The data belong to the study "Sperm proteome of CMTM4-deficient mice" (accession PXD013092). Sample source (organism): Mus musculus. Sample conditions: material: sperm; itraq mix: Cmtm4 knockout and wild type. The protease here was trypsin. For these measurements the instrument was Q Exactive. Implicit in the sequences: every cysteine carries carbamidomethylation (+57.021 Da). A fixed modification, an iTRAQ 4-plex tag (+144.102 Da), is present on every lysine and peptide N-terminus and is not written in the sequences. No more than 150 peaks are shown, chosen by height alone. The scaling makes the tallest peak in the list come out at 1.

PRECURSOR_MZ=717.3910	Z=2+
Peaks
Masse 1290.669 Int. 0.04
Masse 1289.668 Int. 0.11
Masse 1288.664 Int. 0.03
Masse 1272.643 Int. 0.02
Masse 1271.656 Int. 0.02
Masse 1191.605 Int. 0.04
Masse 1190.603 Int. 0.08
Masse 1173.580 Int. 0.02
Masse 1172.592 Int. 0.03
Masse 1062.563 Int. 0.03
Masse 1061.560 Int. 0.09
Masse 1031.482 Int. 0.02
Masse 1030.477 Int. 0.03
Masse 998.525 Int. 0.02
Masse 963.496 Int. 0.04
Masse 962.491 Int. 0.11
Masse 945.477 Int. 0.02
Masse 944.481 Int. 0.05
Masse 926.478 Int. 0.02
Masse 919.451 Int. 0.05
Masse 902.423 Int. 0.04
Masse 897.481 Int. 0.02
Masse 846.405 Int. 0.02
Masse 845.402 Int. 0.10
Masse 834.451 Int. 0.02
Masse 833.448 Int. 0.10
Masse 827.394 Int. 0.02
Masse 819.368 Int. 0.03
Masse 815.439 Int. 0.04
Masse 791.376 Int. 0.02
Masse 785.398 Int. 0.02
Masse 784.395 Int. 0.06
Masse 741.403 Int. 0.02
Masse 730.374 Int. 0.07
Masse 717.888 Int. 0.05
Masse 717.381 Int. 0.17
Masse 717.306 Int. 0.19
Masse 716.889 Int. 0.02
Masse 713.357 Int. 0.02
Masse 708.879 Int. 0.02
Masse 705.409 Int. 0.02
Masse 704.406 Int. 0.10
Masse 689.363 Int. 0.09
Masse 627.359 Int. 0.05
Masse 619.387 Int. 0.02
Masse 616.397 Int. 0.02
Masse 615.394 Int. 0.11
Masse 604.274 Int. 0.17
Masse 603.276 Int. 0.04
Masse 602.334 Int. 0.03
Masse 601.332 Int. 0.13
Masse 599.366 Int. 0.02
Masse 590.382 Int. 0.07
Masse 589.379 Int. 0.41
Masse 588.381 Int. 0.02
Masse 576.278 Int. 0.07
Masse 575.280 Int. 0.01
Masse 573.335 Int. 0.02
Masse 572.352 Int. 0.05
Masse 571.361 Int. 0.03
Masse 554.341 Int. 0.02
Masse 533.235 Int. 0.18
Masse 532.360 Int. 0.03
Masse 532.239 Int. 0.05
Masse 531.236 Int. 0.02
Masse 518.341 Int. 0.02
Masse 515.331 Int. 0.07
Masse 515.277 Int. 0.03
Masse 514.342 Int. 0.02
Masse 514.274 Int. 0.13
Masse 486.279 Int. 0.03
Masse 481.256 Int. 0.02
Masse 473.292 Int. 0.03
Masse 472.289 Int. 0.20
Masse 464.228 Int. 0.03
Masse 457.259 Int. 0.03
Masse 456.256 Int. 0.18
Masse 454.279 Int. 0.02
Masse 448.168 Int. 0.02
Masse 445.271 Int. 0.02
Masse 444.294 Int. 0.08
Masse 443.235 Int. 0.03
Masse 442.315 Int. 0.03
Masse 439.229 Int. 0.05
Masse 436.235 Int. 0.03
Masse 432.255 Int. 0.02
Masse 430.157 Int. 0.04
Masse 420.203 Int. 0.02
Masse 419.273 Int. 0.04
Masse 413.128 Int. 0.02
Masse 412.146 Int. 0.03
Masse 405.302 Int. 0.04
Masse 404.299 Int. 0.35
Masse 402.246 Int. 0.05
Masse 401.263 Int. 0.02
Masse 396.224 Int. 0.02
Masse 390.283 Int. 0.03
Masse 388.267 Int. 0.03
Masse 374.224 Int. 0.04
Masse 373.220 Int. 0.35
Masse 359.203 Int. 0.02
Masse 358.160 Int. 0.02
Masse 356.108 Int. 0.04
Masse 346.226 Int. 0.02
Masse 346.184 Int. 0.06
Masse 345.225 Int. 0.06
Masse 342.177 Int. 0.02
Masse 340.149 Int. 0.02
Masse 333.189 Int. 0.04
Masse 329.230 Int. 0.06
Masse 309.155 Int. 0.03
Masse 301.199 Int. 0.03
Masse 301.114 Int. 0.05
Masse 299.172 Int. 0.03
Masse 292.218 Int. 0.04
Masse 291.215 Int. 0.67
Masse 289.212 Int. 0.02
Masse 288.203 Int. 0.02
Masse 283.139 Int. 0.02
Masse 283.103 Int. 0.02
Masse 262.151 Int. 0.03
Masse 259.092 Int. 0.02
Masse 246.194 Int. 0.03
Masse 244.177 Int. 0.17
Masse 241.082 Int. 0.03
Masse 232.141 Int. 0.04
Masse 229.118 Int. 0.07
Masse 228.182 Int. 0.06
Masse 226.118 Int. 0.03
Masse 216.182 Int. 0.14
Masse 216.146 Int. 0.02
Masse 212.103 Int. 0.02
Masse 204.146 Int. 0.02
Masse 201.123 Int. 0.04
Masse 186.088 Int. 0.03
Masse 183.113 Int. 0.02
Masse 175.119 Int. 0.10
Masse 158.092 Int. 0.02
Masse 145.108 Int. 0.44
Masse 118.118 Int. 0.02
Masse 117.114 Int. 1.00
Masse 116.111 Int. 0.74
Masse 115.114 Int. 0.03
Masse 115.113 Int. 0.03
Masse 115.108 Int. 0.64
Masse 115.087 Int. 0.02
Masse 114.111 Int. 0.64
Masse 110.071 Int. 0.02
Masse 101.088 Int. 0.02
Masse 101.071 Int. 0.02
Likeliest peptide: VEVEEDGQLK
Match probability: 99%
Elemental formula: C56[13C]6H104N14[15N]2O22; Matched intensity: 69%; Backbone bonds with an ion: 9 of 9; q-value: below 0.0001; Neutral mass: 1432.767 Da; Residues the ladder does not order: none
Ion assignments: 117.114 -> reporter | 116.111 -> reporter | 291.215 -> y1 | 115.108 -> reporter | 114.111 -> reporter | 145.108 -> whole tag | 589.379 -> y4 | 373.220 -> b2 | 404.299 -> y2 | 472.289 -> b3 | 244.177 -> b1 | 216.182 -> a1 | 601.332 -> b4 | 962.491 -> y7 | 704.406 -> y5 | 833.448 -> y6 | 845.402 -> b6 | 1061.560 -> y8 | 1190.603 -> y9 | 444.294 -> a3 | 590.382 -> y4 13C | 730.374 -> b5 | 515.331 -> y3-NH3 | 229.118 -> EV internal | 345.225 -> a2 | 572.352 -> y4-NH3 | 944.481 -> y7-H2O | 301.114 -> DGQ internal | 1191.605 -> y9 13C | 201.123 -> EV-CO internal | 430.157 -> EDGQ internal | 292.218 -> y1 13C | 902.423 -> b7 | 963.496 -> y7 13C | 815.439 -> y6-H2O | 405.302 -> y2 13C | 374.224 -> b2 13C | 186.088 -> GQ internal | 1172.592 -> y9-H2O | 115.113 -> reporter | 299.172 -> GQL internal | 115.114 -> reporter | 1030.477 -> b8 | 473.292 -> b3 13C | 241.082 -> EE-H2O internal | 532.360 -> y3 | 602.334 -> b4 13C | 1062.563 -> y8 13C | 259.092 -> EE internal | 358.160 -> EVE internal | 705.409 -> y5 13C | 573.335 -> a4 | 834.451 -> y6 13C | 118.118 -> reporter 13C | 1173.580 -> y9-NH3 | 945.477 -> y7-H2O 13C | 158.092 -> GQ-CO internal | 846.405 -> b6 13C | 340.149 -> EVE-H2O internal | 708.879 -> precursor-NH3²⁺ | 1031.482 -> b8 13C | 827.394 -> b6-H2O | 101.071 -> immonium Q | 454.279 -> b3-H2O | 346.226 -> a2 13C